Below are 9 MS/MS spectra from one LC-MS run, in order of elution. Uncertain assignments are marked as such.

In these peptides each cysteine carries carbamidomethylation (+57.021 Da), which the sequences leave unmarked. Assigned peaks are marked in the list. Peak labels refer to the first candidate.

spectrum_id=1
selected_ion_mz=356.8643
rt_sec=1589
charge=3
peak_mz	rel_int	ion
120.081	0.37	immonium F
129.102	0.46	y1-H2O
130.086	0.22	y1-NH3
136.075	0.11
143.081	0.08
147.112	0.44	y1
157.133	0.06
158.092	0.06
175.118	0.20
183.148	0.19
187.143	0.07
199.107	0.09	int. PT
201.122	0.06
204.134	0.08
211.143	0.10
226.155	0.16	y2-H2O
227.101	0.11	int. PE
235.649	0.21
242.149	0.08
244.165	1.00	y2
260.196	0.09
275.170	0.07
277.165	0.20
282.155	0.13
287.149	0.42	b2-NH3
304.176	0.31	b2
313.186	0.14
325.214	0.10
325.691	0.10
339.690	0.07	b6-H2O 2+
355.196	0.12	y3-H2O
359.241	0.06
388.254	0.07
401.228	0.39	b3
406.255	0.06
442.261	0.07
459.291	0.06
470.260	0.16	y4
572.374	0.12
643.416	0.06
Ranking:
1) FRPPTPEPK: near certain
Bond coverage: 5 of 8; Protein: Large ribosomal subunit protein mL45 (Mrpl45, Q9D0Q7)

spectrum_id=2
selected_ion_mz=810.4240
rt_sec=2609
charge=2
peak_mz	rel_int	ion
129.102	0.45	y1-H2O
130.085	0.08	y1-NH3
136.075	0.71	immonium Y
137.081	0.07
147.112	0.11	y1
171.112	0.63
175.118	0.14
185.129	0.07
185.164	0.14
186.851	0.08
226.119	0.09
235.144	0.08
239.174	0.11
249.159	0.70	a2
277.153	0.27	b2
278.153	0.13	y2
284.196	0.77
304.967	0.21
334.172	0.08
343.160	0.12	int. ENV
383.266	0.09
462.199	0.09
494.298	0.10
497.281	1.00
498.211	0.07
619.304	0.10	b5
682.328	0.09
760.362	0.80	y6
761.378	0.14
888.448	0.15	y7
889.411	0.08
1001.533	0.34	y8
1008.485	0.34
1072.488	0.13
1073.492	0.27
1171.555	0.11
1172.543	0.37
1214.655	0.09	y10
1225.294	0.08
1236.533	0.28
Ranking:
1) YIENVLKPQQEMK: near certain
Bond coverage: 7 of 12; Protein: UBX domain-containing protein 8 (Ubxn8, Q9QZ49)

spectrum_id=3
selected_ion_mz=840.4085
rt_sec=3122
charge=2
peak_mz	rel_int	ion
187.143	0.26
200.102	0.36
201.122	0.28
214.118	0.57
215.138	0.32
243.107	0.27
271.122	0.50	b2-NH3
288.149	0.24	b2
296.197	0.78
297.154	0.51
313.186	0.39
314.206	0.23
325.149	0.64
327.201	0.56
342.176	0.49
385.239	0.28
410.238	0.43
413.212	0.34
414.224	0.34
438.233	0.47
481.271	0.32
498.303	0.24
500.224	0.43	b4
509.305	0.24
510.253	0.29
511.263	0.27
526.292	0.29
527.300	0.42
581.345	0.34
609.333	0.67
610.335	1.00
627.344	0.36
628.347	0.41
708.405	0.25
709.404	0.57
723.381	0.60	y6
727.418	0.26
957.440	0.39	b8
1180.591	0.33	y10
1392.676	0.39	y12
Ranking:
1) MRPDTLQDYIGQSR: toss-up

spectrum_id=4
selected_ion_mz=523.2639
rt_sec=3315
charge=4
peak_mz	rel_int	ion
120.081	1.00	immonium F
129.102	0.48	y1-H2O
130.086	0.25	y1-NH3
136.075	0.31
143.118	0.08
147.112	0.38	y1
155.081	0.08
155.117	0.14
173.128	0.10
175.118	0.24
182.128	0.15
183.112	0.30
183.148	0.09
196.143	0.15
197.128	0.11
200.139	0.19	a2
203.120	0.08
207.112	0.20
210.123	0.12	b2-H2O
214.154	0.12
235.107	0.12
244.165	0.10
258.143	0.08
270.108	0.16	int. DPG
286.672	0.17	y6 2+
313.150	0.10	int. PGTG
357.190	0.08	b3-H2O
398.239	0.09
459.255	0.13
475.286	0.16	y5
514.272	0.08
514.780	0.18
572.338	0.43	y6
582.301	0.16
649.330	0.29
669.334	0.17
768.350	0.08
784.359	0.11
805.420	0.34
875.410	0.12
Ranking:
1) QVFPLFHHQDPGDPGTGIK: toss-up

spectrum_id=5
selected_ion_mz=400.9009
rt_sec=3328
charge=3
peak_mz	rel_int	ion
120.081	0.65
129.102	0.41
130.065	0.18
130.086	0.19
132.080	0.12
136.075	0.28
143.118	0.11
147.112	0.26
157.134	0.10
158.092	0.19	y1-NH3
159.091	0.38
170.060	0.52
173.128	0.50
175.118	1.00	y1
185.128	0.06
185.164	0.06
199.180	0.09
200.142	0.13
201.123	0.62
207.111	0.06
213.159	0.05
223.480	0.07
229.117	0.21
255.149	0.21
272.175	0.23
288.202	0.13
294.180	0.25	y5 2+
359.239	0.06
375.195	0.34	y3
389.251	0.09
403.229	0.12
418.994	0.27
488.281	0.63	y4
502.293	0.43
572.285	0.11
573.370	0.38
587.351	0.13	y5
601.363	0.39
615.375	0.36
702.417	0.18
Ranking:
1) SKDVLAVLAER: likely

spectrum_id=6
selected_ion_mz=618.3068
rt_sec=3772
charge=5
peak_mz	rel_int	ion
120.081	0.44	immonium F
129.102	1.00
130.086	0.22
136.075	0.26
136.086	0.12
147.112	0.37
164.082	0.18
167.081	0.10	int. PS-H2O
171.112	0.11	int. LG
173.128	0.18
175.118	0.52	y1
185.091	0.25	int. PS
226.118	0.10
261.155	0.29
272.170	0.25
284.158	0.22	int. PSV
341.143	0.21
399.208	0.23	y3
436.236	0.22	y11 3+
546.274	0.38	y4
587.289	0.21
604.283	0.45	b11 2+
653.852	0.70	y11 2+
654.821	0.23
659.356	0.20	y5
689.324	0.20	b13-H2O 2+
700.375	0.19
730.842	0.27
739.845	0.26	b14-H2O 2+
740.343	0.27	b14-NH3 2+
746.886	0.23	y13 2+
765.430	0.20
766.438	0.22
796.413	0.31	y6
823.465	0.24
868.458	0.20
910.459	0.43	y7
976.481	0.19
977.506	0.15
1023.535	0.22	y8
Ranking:
1) KIAQNDHDLGDTSTVADPSVINHLFSHR: very likely
Bond coverage: 10 of 27; Protein: Acetyl-coenzyme A synthetase, cytoplasmic (Acss2, Q9QXG4)

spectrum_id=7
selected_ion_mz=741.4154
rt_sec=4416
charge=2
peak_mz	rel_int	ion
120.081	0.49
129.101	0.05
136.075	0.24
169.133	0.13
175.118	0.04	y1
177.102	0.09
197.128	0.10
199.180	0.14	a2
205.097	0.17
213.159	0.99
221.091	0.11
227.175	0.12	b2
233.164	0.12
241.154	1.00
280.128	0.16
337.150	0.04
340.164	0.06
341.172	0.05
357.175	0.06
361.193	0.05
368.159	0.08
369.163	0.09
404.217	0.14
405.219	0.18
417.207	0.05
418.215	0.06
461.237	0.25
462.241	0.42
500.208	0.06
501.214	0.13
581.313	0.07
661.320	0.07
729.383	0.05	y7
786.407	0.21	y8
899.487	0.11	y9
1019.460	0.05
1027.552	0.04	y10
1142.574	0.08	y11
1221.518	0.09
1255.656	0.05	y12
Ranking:
1) LLLDQLGGAELSPR: very likely
Bond coverage: 7 of 13; Protein: Lysosomal-trafficking regulator (Lyst, G5E8Q0)

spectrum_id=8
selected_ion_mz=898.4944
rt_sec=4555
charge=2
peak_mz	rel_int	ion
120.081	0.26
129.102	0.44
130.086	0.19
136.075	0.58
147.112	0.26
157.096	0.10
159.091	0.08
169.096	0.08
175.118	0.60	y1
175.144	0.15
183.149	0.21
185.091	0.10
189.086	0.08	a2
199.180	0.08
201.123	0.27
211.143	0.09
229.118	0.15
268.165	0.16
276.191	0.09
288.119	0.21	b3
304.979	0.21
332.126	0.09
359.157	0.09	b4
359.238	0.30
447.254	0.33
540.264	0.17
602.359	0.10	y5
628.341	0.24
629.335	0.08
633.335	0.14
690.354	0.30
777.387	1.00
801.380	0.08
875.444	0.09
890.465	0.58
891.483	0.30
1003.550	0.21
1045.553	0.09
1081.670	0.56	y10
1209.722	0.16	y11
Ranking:
1) SEAAEVQPVIGISQLVR: very likely
Bond coverage: 6 of 16; Protein: Phosphoinositide-3-kinase-interacting protein 1 (Pik3ip1, Q7TMJ8)

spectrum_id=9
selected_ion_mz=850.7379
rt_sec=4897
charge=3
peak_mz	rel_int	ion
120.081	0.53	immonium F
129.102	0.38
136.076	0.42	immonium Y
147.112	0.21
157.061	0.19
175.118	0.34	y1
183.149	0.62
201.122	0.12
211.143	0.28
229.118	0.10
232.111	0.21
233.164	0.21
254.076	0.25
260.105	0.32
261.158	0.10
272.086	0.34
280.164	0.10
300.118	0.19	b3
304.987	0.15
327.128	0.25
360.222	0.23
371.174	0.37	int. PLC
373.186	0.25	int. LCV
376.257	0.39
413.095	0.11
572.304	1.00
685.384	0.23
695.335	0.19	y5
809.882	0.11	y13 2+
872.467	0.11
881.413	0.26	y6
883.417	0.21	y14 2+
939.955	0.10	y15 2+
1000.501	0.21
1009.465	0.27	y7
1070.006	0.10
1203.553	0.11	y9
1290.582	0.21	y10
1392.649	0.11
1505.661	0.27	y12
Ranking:
1) SDPLCVLFLNTSGHQWYEVER: near certain
Bond coverage: 11 of 20; Protein: Copine-3 (Cpne3, Q8BT60)

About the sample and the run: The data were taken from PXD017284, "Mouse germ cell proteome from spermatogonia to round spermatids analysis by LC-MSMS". This sample is of Mus musculus origin. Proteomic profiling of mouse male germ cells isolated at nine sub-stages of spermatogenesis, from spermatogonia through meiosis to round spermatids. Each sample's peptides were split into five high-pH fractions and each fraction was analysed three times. Experimental condition: material: male germ cells; fraction: fraction 3. The enzyme used for digestion was trypsin. Peptides were fragmented with HCD and the spectra were recorded on Q Exactive HF.